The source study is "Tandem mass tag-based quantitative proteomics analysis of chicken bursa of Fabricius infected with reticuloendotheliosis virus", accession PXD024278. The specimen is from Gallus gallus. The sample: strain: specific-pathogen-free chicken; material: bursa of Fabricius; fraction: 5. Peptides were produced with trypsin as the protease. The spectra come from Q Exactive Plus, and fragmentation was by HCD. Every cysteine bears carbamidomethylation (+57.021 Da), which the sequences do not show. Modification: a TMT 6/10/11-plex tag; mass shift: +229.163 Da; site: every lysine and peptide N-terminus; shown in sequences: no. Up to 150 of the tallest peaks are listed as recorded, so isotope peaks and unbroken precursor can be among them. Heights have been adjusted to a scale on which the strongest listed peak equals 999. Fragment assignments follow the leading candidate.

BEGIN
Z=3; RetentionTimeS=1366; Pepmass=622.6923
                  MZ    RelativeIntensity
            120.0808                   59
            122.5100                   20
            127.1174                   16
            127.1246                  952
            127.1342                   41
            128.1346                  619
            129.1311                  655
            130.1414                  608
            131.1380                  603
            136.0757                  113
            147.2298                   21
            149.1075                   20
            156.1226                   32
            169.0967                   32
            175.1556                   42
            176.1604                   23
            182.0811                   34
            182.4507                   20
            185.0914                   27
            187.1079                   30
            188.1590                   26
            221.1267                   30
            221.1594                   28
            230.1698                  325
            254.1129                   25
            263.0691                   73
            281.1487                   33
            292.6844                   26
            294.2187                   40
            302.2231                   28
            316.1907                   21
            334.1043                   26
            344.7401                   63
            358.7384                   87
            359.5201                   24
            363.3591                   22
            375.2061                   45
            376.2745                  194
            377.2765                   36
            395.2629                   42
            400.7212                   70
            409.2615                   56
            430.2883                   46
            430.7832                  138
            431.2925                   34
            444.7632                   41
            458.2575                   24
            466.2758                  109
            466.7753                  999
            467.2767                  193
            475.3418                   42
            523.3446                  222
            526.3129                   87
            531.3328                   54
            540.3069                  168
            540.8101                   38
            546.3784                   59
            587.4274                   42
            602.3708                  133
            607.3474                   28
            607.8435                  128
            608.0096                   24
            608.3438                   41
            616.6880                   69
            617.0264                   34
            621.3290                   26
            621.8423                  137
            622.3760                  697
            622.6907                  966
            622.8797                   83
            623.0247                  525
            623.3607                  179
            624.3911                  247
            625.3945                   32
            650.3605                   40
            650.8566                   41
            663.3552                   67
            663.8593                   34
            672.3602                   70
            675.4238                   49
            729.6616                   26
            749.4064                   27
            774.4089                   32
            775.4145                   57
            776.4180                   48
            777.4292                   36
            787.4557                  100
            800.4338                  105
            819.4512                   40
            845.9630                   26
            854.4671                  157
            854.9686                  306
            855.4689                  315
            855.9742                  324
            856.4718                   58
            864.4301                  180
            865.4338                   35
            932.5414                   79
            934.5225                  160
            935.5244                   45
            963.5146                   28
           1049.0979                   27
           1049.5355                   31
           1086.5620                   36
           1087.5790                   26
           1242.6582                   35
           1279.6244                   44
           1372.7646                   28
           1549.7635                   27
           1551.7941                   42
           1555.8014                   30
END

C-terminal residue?
Lysine (K)

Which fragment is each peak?
466.78 is b4 2+ | 622.69 is precursor 3+ | 127.12 is reporter ion | 129.13 is reporter ion | 128.13 is reporter ion | 130.14 is reporter ion | 131.14 is reporter ion | 623.02 is precursor 3+ isotope | 230.17 is cleaved tag | 624.39 is y3 | 523.34 is y2 | 376.27 is y1 | 467.28 is b4 2+ isotope | 623.36 is precursor 3+ 2nd isotope | 540.31 is b5 2+ | 934.52 is y5 | 136.08 is imm Y | 787.46 is y4 | 358.74 is b2 2+ | 932.54 is b4 | 672.36 is b7 2+ | 616.69 is precursor-H2O 3+ | 663.36 is b7-H2O 2+ | 120.08 is imm F | 409.26 is b3 2+ | 935.52 is y5 isotope | 1279.62 is y8 | 587.43 is b1 | 127.13 is reporter ion | 294.22 is b1 2+ | 540.81 is b5 2+ isotope | 377.28 is y1 isotope | 1242.66 is b6 | 617.03 is precursor-H2O 3+ isotope | 663.86 is b7-H2O 2+ isotope | 625.39 is y3 isotope | 1049.54 is y6 | 458.26 is b4-NH3 2+

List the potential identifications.
  KETDFYTFK (0.99)

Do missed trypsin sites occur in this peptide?
Yes: after K1 (1 in all).